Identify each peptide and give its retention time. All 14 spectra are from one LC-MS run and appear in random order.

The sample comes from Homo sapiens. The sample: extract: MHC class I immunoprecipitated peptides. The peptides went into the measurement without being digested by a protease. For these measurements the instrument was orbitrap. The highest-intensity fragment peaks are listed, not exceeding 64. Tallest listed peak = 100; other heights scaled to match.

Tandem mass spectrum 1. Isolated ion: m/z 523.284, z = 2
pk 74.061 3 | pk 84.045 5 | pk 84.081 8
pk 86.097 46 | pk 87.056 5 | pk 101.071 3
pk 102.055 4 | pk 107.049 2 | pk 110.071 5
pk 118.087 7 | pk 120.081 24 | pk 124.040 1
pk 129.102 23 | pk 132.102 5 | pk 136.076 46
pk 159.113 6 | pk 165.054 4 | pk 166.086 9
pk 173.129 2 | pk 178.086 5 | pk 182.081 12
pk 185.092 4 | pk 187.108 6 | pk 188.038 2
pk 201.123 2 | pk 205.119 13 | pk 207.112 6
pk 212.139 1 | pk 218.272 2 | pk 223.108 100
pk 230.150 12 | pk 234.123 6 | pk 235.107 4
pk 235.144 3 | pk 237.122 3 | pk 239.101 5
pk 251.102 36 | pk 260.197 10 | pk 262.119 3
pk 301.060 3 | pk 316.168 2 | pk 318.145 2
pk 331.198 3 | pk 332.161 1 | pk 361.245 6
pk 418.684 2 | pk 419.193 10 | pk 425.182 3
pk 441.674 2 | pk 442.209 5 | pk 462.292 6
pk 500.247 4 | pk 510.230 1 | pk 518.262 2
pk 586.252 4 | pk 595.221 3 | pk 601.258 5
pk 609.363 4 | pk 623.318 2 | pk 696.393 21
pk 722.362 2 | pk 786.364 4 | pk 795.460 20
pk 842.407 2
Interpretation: SYVSFTTKL
Confidence: 0.99
Ion assignments: 74.061 is imm(T), 84.081 is imm(K-NH3), 86.097 is imm(L/I), 120.081 is imm(F), 132.102 is y1, 136.076 is imm(Y), 159.113 is internal VS-CO, 187.108 is internal VS, 207.112 is internal SF-CO, 212.139 is internal TK-H2O, 223.108 is a2, 230.150 is internal TK, 235.107 is internal SF, 251.102 is b2, 260.197 is y2, 331.198 is internal TTK, 332.161 is b3-H2O, 361.245 is y3, 419.193 is b4-H2O, 462.292 is y4, 609.363 is y5, 696.393 is y6, 786.364 is b7, 795.460 is y7
Elution time: 75.9 minutes

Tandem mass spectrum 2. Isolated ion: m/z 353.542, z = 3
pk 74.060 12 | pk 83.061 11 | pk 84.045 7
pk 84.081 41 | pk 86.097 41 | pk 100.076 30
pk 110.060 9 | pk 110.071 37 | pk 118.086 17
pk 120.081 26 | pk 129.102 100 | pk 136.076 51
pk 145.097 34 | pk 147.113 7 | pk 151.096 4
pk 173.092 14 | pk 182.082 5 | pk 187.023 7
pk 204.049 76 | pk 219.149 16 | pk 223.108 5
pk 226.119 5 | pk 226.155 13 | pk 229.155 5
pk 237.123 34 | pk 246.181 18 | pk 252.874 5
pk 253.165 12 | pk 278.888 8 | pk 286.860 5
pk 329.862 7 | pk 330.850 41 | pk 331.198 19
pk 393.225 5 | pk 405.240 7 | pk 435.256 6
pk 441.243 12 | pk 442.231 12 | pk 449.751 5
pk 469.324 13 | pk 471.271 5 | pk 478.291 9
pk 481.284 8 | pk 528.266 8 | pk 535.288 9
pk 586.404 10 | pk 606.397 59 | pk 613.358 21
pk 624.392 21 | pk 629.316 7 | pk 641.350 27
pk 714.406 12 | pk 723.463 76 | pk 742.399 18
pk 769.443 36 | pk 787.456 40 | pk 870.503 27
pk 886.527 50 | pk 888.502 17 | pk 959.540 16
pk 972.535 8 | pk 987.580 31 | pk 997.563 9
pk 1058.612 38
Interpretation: ATYHRAIKV
Confidence: 0.99
Ion assignments: 74.060 is imm(T), 84.081 is imm(K-NH3), 86.097 is imm(L/I), 100.076 is y1-H2O, 110.071 is imm(H), 118.086 is y1, 136.076 is imm(Y), 145.097 is a2, 173.092 is b2, 229.155 is y2-NH3, 246.181 is y2, 329.862 is y8^3+, 435.256 is y7-NH3^2+, 469.324 is internal RAIK, 471.271 is b8^2+, 478.291 is internal HRAI, 528.266 is internal YHRA, 586.404 is y5, 629.316 is b5, 723.463 is y6, 886.527 is y7, 987.580 is y8, 1058.612 is p
Elution time: 29.6 minutes

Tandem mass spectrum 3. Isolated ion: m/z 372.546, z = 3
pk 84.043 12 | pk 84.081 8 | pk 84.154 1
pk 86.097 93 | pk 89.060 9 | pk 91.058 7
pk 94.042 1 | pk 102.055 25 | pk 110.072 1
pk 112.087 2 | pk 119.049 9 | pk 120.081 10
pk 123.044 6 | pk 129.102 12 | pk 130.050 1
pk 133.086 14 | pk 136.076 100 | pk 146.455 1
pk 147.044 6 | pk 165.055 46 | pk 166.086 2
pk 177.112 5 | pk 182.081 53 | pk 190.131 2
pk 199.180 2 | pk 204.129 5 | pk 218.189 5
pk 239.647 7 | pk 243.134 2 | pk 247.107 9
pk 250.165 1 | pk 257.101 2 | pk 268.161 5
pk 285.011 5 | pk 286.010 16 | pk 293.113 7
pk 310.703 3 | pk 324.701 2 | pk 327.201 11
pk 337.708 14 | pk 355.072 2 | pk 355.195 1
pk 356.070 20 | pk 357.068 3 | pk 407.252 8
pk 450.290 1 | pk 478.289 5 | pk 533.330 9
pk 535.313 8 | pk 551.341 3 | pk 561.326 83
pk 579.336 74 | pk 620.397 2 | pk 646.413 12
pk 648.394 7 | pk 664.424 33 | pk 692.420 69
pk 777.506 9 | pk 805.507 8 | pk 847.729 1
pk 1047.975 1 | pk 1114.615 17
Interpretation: RIHATLLEY
Confidence: 0.99
Ion assignments: 86.097 is imm(L/I), 102.055 is imm(E), 110.072 is imm(H), 112.087 is imm(R-NH3), 136.076 is imm(Y), 182.081 is y1, 204.129 is b3^2+, 239.647 is b4^2+, 243.134 is internal LE, 293.113 is y2-H2O, 337.708 is b6-H2O^2+, 407.252 is b3, 450.290 is a4, 478.289 is b4, 551.341 is a5, 561.326 is b5-H2O, 579.336 is b5, 664.424 is a6, 692.420 is b6, 777.506 is a7, 805.507 is b7
Elution time: 63.0 minutes

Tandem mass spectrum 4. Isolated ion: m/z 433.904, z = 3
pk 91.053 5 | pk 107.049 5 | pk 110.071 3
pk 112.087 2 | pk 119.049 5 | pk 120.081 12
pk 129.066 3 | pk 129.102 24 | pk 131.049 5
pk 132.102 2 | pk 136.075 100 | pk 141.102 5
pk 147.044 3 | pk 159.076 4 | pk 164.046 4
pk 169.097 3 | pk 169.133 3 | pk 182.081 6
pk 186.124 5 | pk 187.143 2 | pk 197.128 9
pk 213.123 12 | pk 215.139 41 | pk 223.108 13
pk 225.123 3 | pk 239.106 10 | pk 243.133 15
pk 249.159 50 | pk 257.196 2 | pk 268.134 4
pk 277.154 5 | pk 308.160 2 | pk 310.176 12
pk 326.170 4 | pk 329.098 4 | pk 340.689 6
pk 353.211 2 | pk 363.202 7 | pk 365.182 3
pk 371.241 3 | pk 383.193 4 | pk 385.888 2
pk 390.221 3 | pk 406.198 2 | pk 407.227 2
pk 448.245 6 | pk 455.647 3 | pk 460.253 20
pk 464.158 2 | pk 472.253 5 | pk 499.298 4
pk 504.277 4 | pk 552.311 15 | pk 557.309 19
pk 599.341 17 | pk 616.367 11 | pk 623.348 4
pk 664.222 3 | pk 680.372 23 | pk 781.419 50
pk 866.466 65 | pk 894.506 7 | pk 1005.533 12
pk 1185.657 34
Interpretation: YIEITGAGGKKY
Confidence: 0.99
Ion assignments: 129.066 is internal GA, 136.075 is imm(Y), 159.076 is internal TG, 182.081 is y1, 186.124 is internal GK, 187.143 is internal IT-CO, 197.128 is internal IT-H2O, 215.139 is internal IT, 225.123 is internal IE-H2O, 243.133 is internal IE, 249.159 is a2, 257.196 is internal KK, 277.154 is b2, 310.176 is y2, 340.689 is y7^2+, 371.241 is internal GGKK, 406.198 is b3, 552.311 is y5, 623.348 is y6, 680.372 is y7, 781.419 is y8, 894.506 is y9, 1005.533 is y10-H2O
Elution time: 50.4 minutes

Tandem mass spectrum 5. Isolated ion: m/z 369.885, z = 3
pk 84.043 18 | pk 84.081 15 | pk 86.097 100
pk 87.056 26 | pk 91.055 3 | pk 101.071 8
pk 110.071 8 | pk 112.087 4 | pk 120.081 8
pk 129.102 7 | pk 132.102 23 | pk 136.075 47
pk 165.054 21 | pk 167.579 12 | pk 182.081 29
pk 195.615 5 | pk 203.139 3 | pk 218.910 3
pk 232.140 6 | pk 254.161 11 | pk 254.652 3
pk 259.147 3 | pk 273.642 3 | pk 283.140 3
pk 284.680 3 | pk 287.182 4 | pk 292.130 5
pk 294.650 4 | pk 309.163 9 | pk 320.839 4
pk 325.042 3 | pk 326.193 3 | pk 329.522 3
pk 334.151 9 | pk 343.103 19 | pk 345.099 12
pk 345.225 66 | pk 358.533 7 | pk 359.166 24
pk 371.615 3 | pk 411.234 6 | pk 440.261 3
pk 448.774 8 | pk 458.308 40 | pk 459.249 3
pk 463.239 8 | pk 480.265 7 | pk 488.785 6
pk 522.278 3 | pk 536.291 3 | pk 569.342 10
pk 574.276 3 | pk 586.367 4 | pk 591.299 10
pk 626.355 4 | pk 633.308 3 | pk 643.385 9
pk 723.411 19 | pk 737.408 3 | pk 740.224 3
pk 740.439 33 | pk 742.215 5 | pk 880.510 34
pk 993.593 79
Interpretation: NPRPGQLGRL
Confidence: 0.99
Ion assignments: 86.097 is imm(L/I), 87.056 is a1, 101.071 is imm(Q), 112.087 is imm(R-NH3), 132.102 is y1, 254.161 is internal PR, 283.140 is internal PGQ, 345.225 is y3, 440.261 is y8-NH3^2+, 448.774 is y8^2+, 458.308 is y4, 480.265 is b9-NH3^2+, 488.785 is y9-NH3^2+, 522.278 is b5, 536.291 is internal PRPGQ, 569.342 is y5-NH3, 586.367 is y5, 626.355 is y6-NH3, 633.308 is b6-NH3, 643.385 is y6, 723.411 is y7-NH3, 740.439 is y7, 993.593 is y9
Elution time: 45.3 minutes

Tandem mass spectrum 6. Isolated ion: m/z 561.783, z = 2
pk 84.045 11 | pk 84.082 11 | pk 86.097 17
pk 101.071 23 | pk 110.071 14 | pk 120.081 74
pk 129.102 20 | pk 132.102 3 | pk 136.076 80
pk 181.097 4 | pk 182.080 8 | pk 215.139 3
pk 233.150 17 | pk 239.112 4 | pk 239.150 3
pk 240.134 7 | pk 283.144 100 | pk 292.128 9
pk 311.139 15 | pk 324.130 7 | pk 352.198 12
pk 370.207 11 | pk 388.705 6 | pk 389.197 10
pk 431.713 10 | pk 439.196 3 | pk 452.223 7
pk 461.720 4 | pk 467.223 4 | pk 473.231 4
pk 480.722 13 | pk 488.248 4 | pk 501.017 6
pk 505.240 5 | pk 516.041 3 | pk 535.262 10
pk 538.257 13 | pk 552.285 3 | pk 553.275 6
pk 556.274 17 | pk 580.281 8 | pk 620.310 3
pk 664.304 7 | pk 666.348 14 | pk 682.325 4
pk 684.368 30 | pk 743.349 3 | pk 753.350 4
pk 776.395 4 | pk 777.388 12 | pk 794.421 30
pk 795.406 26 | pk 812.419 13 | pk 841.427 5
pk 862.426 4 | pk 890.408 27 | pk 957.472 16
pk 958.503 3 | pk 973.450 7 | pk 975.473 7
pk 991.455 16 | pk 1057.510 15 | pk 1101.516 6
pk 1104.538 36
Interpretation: FYQKADHTL
Confidence: 0.99
Ion assignments: 84.045 is imm(Q-NH3), 84.082 is imm(K-NH3), 86.097 is imm(L/I), 101.071 is imm(Q), 110.071 is imm(H), 120.081 is imm(F), 132.102 is y1, 136.076 is imm(Y), 215.139 is y2-H2O, 233.150 is y2, 239.112 is internal HT, 283.144 is a2, 292.128 is internal YQ, 311.139 is b2, 324.130 is internal ADH, 352.198 is y3-H2O, 370.207 is y3, 439.196 is b3, 452.223 is internal KADH, 467.223 is y4-H2O, 488.248 is y8^2+, 538.257 is y5-H2O, 553.275 is p-NH3^2+, 556.274 is y5, 620.310 is b5-H2O, 666.348 is y6-H2O, 684.368 is y6, 753.350 is b6, 794.421 is y7-H2O, 795.406 is y7-NH3, 812.419 is y7, 890.408 is b7, 957.472 is y8-H2O, 973.450 is b8-H2O, 975.473 is y8, 991.455 is b8
Elution time: 38.9 minutes

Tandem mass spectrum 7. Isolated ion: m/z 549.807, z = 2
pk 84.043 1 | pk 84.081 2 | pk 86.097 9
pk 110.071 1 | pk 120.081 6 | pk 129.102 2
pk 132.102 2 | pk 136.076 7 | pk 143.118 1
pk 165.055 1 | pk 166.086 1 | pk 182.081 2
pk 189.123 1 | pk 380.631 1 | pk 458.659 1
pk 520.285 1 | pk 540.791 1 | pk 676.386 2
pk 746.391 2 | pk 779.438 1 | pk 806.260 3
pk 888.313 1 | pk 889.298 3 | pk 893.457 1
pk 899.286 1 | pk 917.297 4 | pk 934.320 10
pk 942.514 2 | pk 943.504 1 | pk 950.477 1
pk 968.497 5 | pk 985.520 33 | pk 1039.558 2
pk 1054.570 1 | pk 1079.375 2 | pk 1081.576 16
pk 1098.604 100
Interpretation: RYTVRSFGI
Confidence: 0.99
Ion assignments: 86.097 is imm(L/I), 120.081 is imm(F), 132.102 is y1, 136.076 is imm(Y), 189.123 is y2, 520.285 is b4, 676.386 is b5, 746.391 is b6-NH3, 779.438 is y7, 893.457 is b7-NH3, 950.477 is b8-NH3, 1098.604 is p
Elution time: 61.8 minutes

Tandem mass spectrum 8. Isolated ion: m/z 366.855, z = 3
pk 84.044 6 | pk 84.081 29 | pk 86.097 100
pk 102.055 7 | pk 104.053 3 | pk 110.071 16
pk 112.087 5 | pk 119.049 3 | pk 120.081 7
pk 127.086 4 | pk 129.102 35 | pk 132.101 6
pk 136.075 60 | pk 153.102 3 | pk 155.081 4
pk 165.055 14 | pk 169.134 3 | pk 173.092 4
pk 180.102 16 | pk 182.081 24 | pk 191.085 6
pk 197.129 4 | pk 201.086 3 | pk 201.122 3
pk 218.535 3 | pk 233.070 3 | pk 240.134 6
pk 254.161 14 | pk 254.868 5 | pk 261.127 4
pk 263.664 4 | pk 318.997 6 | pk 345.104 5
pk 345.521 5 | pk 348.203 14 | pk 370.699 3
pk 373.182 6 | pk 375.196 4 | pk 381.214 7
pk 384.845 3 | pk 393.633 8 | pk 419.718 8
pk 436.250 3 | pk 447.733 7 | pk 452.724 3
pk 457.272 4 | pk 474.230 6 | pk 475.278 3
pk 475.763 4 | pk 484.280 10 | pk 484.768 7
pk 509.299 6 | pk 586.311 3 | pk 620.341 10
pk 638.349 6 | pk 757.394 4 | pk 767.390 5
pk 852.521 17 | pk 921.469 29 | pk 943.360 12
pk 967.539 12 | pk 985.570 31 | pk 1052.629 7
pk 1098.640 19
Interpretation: LM(ox)AEEKKAY
Confidence: 0.99
Ion assignments: 84.044 is imm(E-H2O), 84.081 is imm(K-NH3), 86.097 is imm(L/I), 102.055 is imm(E), 104.053 is imm(M), 136.075 is imm(Y), 182.081 is y1, 197.129 is b2-CH4SO, 261.127 is b2, 345.521 is p-CH4SO^3+, 375.196 is y6-H2O^2+, 381.214 is y3, 419.718 is y7^2+, 509.299 is y4, 620.341 is y5-H2O, 638.349 is y5, 767.390 is y6, 921.469 is y8-CH4SO
Elution time: 26.1 minutes

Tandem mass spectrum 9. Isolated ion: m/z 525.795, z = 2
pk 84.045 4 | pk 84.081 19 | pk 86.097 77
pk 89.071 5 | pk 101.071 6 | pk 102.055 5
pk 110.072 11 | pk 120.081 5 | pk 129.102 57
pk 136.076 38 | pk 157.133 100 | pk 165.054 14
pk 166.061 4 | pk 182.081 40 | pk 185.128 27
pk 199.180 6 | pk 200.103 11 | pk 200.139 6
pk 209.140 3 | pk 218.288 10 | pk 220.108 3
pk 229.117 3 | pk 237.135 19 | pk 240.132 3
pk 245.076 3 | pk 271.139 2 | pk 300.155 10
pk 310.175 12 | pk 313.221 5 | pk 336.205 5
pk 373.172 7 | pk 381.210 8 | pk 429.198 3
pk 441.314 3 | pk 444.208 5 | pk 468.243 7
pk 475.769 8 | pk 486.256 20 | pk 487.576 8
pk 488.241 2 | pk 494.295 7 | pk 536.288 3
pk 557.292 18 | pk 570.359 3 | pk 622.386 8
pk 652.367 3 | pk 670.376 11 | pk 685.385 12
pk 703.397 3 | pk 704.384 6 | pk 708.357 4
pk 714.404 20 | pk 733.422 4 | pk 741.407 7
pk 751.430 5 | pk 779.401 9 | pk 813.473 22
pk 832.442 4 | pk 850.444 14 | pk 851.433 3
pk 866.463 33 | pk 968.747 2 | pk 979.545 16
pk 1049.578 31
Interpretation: ALDEKIAKY
Confidence: 0.99
Ion assignments: 84.045 is imm(E-H2O), 84.081 is imm(K-NH3), 86.097 is imm(L/I), 102.055 is imm(E), 136.076 is imm(Y), 157.133 is a2, 182.081 is y1, 185.128 is b2, 200.139 is internal AK, 229.117 is internal LD, 245.076 is internal DE, 300.155 is b3, 310.175 is y2, 313.221 is internal KIA, 373.172 is internal DEK, 381.210 is y3, 429.198 is b4, 486.256 is internal LDEK, 494.295 is y4, 557.292 is b5, 622.386 is y5, 652.367 is b6-H2O, 670.376 is b6, 733.422 is y6-H2O, 741.407 is b7, 751.430 is y6, 866.463 is y7, 979.545 is y8
Elution time: 46.0 minutes

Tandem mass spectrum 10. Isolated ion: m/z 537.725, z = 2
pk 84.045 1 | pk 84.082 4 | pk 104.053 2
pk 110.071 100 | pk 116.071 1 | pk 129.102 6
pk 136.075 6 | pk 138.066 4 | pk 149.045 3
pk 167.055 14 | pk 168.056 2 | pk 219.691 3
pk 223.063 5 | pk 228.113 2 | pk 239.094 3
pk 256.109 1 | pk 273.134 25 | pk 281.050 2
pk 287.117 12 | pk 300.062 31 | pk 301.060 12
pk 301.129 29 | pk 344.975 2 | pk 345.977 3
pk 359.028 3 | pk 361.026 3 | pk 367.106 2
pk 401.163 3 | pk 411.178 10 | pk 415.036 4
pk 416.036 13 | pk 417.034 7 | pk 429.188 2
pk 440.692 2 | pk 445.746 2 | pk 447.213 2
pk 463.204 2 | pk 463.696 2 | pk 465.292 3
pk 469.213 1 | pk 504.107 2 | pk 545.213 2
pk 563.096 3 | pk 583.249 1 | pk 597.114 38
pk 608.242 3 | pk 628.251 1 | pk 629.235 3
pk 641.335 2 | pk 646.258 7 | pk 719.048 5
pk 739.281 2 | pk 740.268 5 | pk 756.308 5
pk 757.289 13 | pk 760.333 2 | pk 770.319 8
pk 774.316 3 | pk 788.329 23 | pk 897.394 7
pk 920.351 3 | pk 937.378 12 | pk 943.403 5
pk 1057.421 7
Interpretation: HYQTGSNHM
Confidence: 0.99
Ion assignments: 84.045 is imm(Q-NH3), 104.053 is imm(M), 110.071 is imm(H), 136.075 is imm(Y), 273.134 is a2, 287.117 is y2, 301.129 is b2, 401.163 is y3, 411.178 is b3-H2O, 429.188 is b3, 463.204 is b8^2+, 545.213 is y5, 628.251 is y6-H2O, 629.235 is y6-NH3, 646.258 is y6, 756.308 is y7-H2O, 757.289 is y7-NH3, 760.333 is a7, 770.319 is b7-H2O, 774.316 is y7, 788.329 is b7, 920.351 is y8-NH3, 937.378 is y8
Elution time: 20.0 minutes

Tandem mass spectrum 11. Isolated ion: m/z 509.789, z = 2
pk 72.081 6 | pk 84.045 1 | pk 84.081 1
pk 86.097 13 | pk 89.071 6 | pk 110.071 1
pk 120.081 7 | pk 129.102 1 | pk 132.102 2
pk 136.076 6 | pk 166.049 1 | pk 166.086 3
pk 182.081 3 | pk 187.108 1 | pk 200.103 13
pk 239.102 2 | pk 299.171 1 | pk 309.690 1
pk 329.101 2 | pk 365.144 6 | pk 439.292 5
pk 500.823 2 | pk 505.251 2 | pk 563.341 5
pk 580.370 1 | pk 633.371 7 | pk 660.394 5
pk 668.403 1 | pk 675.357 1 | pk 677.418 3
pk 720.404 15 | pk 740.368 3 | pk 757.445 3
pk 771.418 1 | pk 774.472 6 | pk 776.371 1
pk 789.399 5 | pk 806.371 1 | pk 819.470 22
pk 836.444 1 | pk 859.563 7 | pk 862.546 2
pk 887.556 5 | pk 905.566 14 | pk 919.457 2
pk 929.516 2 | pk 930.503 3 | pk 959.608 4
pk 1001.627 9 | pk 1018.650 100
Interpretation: AQVSPRITF
Confidence: 0.99
Ion assignments: 72.081 is imm(V), 84.045 is imm(Q-NH3), 86.097 is imm(L/I), 120.081 is imm(F), 166.086 is y1, 200.103 is b2, 299.171 is b3, 633.371 is y5, 720.404 is y6, 819.470 is y7, 929.516 is y8-H2O, 930.503 is y8-NH3
Apparently also in the isolation window: RPRGLPPLL (2+, m/z 509.83): 132.102 is y1, 439.292 is y4, 580.370 is b5, 677.418 is b6, 774.472 is b7, 862.546 is y8, 887.556 is b8
Elution time: 69.6 minutes

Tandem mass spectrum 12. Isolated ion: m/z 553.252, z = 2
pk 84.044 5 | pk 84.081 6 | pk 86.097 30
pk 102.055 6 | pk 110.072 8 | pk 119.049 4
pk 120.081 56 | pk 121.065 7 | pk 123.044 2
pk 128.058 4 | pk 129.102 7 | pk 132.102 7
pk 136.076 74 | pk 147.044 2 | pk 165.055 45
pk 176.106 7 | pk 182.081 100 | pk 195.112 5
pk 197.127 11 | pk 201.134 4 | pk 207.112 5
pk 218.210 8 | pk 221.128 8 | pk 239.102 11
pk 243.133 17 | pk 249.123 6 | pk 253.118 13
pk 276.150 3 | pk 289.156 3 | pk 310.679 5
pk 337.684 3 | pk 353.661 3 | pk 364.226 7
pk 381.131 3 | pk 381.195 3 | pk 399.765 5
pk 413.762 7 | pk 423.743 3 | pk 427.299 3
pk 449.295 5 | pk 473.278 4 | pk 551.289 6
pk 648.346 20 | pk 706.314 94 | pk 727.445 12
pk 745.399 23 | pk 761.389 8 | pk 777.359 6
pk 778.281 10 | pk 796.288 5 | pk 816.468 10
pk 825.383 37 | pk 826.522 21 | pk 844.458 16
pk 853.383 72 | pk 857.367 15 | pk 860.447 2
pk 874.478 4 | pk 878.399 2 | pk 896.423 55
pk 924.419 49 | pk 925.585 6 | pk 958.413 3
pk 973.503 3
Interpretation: FTARDDFAY
Confidence: 0.99
Ion assignments: 120.081 is imm(F), 136.076 is imm(Y), 182.081 is y1, 221.128 is a2, 249.123 is b2, 253.118 is y2, 353.661 is b6^2+, 706.314 is b6, 825.383 is a7, 853.383 is b7, 896.423 is a8, 924.419 is b8
Elution time: 63.3 minutes

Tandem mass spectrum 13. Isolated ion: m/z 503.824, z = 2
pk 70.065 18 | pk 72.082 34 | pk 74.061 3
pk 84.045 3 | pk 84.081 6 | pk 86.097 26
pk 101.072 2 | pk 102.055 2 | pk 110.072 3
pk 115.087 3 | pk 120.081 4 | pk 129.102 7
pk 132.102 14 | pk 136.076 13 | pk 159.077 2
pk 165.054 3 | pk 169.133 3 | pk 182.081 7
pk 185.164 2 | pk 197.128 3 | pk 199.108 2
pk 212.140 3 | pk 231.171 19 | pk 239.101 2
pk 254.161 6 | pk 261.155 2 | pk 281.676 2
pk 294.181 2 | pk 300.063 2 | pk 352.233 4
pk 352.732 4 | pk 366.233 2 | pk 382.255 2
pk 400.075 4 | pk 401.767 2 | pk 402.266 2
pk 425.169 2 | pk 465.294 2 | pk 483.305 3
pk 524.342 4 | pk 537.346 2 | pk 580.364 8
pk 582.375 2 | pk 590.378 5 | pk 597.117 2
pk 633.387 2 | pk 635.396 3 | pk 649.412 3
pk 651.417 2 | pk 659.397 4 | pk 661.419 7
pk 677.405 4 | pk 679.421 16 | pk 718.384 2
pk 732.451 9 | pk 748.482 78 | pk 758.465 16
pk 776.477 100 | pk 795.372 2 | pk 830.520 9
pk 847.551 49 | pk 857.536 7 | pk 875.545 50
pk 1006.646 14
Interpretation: RPKTPPVVI
Confidence: 0.99
Ion assignments: 70.065 is imm(P), 72.082 is imm(V), 74.061 is imm(T), 84.081 is imm(K-NH3), 86.097 is imm(L/I), 132.102 is y1, 169.133 is internal PV-CO, 197.128 is internal PV, 199.108 is internal TP, 231.171 is y2, 254.161 is b2, 281.676 is b5-H2O^2+, 294.181 is internal PPV, 382.255 is b3, 465.294 is b4-H2O, 483.305 is b4, 524.342 is y5, 580.364 is b5, 649.412 is a6, 659.397 is b6-H2O, 677.405 is b6, 748.482 is a7, 758.465 is b7-H2O, 776.477 is b7, 847.551 is a8, 857.536 is b8-H2O, 875.545 is b8, 1006.646 is p
Elution time: 53.3 minutes

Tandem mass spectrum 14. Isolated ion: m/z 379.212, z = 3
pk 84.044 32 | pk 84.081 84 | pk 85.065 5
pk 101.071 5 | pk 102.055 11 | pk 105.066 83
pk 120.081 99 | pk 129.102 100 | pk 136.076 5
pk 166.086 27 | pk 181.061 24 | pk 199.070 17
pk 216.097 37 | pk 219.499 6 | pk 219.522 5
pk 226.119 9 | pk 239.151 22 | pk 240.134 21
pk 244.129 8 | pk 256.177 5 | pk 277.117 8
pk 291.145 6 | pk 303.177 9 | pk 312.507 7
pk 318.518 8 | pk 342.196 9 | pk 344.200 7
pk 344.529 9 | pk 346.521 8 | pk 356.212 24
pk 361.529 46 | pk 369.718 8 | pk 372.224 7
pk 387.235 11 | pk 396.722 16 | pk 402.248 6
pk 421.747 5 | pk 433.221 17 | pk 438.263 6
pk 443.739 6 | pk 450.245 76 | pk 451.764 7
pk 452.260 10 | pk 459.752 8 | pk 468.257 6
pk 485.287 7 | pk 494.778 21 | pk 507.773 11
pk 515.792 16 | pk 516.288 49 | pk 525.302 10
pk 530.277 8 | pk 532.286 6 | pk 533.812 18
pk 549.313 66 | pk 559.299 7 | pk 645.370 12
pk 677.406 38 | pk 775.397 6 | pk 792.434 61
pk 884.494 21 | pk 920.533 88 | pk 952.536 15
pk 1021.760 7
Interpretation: SQKDKVRQF
Confidence: 0.99
Ion assignments: 84.044 is imm(Q-NH3), 84.081 is imm(K-NH3), 101.071 is imm(Q), 120.081 is imm(F), 166.086 is y1, 199.070 is b2-NH3, 216.097 is b2, 244.129 is internal KD, 256.177 is internal VR, 277.117 is y2-NH3, 372.224 is internal KDK, 396.722 is y6^2+, 421.747 is b7^2+, 433.221 is y3-NH3, 450.245 is y3, 451.764 is y7-H2O^2+, 452.260 is y7-NH3^2+, 515.792 is y8-H2O^2+, 516.288 is y8-NH3^2+, 532.286 is y4-NH3, 549.313 is y4, 677.406 is y5, 792.434 is y6, 920.533 is y7, 952.536 is b8-H2O
Elution time: 23.0 minutes